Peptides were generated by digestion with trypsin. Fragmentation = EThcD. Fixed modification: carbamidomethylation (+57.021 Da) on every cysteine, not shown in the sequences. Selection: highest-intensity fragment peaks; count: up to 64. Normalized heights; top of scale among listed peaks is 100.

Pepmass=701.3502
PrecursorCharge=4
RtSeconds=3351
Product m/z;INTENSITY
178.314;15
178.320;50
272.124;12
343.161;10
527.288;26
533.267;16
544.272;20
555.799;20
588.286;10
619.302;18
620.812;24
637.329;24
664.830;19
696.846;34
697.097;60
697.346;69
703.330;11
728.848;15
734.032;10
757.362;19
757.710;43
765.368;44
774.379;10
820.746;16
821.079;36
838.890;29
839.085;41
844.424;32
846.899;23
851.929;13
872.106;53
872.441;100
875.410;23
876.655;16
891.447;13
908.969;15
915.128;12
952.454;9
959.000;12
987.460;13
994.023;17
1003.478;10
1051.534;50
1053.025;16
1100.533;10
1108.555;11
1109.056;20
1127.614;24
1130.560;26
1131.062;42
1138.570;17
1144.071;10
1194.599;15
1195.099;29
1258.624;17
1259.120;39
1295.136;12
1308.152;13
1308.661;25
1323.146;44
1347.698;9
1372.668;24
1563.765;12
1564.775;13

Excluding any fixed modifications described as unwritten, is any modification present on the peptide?
None to report.

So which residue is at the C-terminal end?
Arginine, i.e. R.

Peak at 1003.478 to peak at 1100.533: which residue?
A difference of 97.055 is observed; it matches proline (P), residue mass 97.053.

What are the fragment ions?
533.267 -> y5; 1003.478 -> y10; 1100.533 -> y11 +P; 765.368 -> y15++; 846.899 -> y16++ +Y; 875.410 -> y17++ +G; 1138.570 -> y22++; 820.746 -> y24+++ +PS; 844.424 -> y25+++ +A; 588.286 -> z6; 987.460 -> z10; 620.812 -> z12++ +RP; 728.848 -> z14++ +ES; 757.362 -> z15++ +G; 838.890 -> z16++ +Y; 952.454 -> z19++ +AVG; 1130.560 -> z22++ +RVT; 839.085 -> z25+++ +APS; 872.106 -> z26+++ +V; 272.124 -> b3 +DGV; 343.161 -> b4 +A; 527.288 -> b11++; 555.799 -> b12++ +G; 637.329 -> b13++ +Y; 851.929 -> b17++; 544.272 -> c6; 1127.614 -> c12; 1347.698 -> c14 +YG; 1563.765 -> c16 +ES; 908.969 -> c18++ +RP; 994.023 -> c20++ +VA; 1051.534 -> c21++ +D; 1108.555 -> c22++ +N; 1144.071 -> c23++ +A; 1194.599 -> c24++ +T; 1259.120 -> c25++ +E; 1323.146 -> c27++ +AG; 891.447 -> b18-H2O++; 696.846 -> parent-H2O++++; 697.097 -> parent-NH3++++; 697.346 -> parent-NH3++++ isotope; 821.079 -> y24+++ isotope; 872.441 -> z26+++ isotope; 1109.056 -> c22++ isotope; 1131.062 -> z22++ isotope; 1195.099 -> c24++ isotope; 1564.775 -> c16 isotope

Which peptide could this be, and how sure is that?
DGVAPSRVTAVGYGESRPVADNATEAGR, very high

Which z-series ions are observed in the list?
z6, z10, z12, z14, z15, z16, z19, z22, z25 and z26.

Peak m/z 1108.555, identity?
It is c22++ at m/z 1108.555: the first 22 residues (DGVAPSRVTAVGYGESRPVADN), charge 2+.

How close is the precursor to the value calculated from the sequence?
Calculated m/z 701.3496 implies an error of +0.9 ppm.